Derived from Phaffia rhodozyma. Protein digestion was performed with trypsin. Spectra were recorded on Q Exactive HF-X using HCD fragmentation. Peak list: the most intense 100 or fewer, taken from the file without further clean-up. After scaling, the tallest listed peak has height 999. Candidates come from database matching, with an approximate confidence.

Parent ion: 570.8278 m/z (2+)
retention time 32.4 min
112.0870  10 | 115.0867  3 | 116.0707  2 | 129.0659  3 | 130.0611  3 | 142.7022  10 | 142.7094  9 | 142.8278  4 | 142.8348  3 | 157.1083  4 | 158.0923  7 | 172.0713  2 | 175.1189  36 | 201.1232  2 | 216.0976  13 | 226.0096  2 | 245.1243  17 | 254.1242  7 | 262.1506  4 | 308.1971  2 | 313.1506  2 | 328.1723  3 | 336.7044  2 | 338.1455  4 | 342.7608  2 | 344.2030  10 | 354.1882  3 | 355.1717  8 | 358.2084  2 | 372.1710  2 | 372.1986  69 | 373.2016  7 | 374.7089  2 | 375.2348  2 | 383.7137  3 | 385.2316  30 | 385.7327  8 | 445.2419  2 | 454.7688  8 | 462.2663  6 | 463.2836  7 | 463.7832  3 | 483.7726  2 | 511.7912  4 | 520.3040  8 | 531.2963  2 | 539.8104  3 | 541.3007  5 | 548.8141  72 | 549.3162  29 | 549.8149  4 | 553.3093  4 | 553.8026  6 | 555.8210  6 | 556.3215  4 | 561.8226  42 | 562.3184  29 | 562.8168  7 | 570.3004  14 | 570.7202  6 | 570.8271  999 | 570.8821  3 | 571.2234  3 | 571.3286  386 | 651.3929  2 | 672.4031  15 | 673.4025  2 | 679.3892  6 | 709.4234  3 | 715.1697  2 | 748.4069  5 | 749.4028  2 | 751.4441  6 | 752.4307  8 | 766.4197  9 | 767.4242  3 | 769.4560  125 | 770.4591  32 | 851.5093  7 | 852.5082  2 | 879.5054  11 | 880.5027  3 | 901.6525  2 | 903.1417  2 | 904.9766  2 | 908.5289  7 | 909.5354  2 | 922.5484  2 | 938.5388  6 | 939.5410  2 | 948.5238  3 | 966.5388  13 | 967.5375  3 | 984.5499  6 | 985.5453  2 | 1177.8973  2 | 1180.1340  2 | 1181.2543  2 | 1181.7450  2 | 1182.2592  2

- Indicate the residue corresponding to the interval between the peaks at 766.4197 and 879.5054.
  A difference of 113.0857 is observed; it matches leucine or isoleucine (L/I), residue mass 113.0841.

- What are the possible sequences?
  TNRPPLSISR
Confidence: 99%
Other possibilities: n/a

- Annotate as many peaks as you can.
  imm. R-NH3 at 112.0870; y1-H2O at 157.1083; y1-NH3 at 158.0923; y1 at 175.1189; int(LS) at 201.1232; b2 at 216.0976; y2-NH3 at 245.1243; y2 at 262.1506; int(PPL) at 308.1971; y6^2 at 336.7044; a3 at 344.2030; b3-H2O at 354.1882; b3-NH3 at 355.1717; y3-NH3 at 358.2084; b3 at 372.1986; b3 M+1 at 373.2016; b7-H2O^2 at 374.7089; y3 at 375.2348; b7^2 at 383.7137; y7^2 at 385.2316; y7^2 M+1 at 385.7327; y4-NH3 at 445.2419; y8-NH3^2 at 454.7688; y4 at 462.2663; y8^2 at 463.2836; y8^2 M+1 at 463.7832; b9^2 at 483.7726; y9-NH3^2 at 511.7912; y9^2 at 520.3040; precursor-H2O^2 at 561.8226; precursor^2 at 570.8271; precursor^2 M+1 at 571.3286; a6 at 651.3929; y6 at 672.4031; y6 M+1 at 673.4025; b6 at 679.3892; b7-H2O at 748.4069; y7-H2O at 751.4441; y7-NH3 at 752.4307; b7 at 766.4197; b7 M+1 at 767.4242; y7 at 769.4560; y7 M+1 at 770.4591; a8 at 851.5093; a8 M+1 at 852.5082; b8 at 879.5054; b8 M+1 at 880.5027; y8-NH3 at 908.5289; y8-NH3 M+1 at 909.5354; a9 at 938.5388; a9 M+1 at 939.5410; b9-H2O at 948.5238; b9 at 966.5388; b9 M+1 at 967.5375

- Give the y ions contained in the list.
  y1, y2, y3, y4, y6, y7, y8 and y9.

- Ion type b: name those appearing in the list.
  b2, b3, b6, b7, b8 and b9.

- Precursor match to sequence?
  Compared with the calculated m/z (570.8278), the error amounts to -0.1 ppm.

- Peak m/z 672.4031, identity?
  Peak at m/z 672.4031, assigned y6: the last 6 residues (PLSISR), charge 1+.